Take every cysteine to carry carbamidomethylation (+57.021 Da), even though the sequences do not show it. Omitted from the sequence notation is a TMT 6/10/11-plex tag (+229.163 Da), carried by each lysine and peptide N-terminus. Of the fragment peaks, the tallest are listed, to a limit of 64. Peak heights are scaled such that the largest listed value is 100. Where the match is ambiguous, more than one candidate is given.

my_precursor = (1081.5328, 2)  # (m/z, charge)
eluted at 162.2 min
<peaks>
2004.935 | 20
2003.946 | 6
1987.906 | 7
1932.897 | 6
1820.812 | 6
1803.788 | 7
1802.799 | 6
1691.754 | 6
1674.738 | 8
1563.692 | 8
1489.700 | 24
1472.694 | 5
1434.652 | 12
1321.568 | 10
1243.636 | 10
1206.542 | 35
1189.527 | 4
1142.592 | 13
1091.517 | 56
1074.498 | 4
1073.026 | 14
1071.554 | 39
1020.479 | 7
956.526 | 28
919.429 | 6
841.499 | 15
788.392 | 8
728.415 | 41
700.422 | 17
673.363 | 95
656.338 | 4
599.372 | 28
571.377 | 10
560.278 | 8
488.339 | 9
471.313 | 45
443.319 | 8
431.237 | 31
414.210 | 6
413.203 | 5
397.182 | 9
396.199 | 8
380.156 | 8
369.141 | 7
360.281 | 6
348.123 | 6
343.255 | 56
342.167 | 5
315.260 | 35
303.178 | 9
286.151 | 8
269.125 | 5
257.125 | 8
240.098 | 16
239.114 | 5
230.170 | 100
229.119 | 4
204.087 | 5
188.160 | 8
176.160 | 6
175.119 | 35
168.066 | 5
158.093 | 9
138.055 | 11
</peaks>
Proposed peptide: LQQELDDATMDLEQQR, 0.99
Modifications: only the fixed ones; Error: -0.6 ppm; Cleavages seen: 15 of 15; Protein match: Myosin-14 (MYH14, Q7Z406); Residues: 1442-1457; Species: Homo sapiens; Order not fixed by the main ion series: none
Peaks accounted for:
ion	m/z
y_1	175.119
y_2	303.178
y_3	431.237
y_4	560.278
y_5	673.363
y_6	788.392
y_7	919.429
y_8	1020.479
y_9	1091.517
y_10	1206.542
y_11	1321.568
y_12	1434.652
y_13	1563.692
y_14	1691.754
b_1	343.255
b_2	471.313
b_3	599.372
b_4	728.415
b_5	841.499
b_6	956.526
b_7	1071.554
b_8	1142.592
b_9	1243.636
b_11	1489.700
y_1-NH3	158.093
y_2-NH3	286.151
y_3-NH3	414.210
y_5-NH3	656.338
y_9-NH3	1074.498
y_10-NH3	1189.527
y_14-NH3	1674.738
y_15-NH3	1802.799
a_1	315.260
a_2	443.319
a_3	571.377
a_4	700.422
parent-NH3++	1073.026
internal LD	229.119
internal QQ	257.125
internal TMD	348.123
tag ion	230.170
y_15-NH3 iso1	1803.788

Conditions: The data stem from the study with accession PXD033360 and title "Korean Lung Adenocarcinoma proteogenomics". This sample is of Homo sapiens origin. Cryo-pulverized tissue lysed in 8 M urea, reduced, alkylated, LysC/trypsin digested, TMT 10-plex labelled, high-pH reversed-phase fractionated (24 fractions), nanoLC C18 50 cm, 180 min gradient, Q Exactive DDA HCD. Recorded for this sample: material: lung tissue; clinical group: never-smoker lung adenocarcinoma without EGFR or ALK alteration; extract: tryptic peptides, high-pH reversed-phase fraction, global proteome; fraction: 11. Proteolytic enzyme: trypsin. Acquired on Q Exactive with HCD.